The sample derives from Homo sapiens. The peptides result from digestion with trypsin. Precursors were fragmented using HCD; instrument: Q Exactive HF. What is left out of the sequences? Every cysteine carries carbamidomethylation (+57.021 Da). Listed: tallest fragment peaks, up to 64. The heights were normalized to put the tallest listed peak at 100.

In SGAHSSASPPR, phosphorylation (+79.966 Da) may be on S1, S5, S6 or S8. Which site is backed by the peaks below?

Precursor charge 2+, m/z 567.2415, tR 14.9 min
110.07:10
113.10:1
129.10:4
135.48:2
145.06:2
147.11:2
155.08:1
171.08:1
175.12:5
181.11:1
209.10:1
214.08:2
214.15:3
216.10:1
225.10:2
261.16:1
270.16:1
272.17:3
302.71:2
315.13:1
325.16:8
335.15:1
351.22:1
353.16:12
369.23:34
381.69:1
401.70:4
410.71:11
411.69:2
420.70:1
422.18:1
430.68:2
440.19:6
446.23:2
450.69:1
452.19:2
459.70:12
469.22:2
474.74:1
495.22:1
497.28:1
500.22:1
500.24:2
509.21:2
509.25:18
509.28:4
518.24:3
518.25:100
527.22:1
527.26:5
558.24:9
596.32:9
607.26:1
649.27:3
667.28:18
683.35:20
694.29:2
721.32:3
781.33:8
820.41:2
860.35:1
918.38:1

The site is S8, and the peptide is written SGAHSSAS(+79.97)PPR. The modification must be on S8, not on S6, to fit b6 at 527.22 and y5 at 607.26. b5 at 440.19, b6 at 527.22 and y6 at 694.29 can be explained by S8 but not by S5. Ion(s) b4 at 353.16, y8^2 at 459.70 and y7 at 781.33: match for S8, no match for S1.

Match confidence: 99%
Peak identities: precursor-H3PO4^2 = 518.25, y3 = 369.23, y7-H3PO4 = 683.35, b8-H3PO4 = 667.28, b4 = 353.16, y8^2 = 459.70, y8-H3PO4^2 = 410.71, imm(H) = 110.07, precursor-H2O^2 = 558.24, y6-H3PO4 = 596.32, a4 = 325.16, y7 = 781.33, b5 = 440.19, y1 = 175.12, y5-H3PO4 = 509.28, y2 = 272.17, y9-H3PO4^2 = 446.23, b6-H2O = 509.21, b2 = 145.06, y8-H3PO4 = 820.41, y6 = 694.29, int HS = 225.10, b4-H2O = 335.15, b5-H2O = 422.18, y10-H3PO4^2 = 474.74, y8 = 918.38, y9^2 = 495.22, y8-H2O^2 = 450.69, int AH-CO = 181.11, b6 = 527.22, y3-H2O = 351.22, int AH = 209.10, b3 = 216.10, y5 = 607.26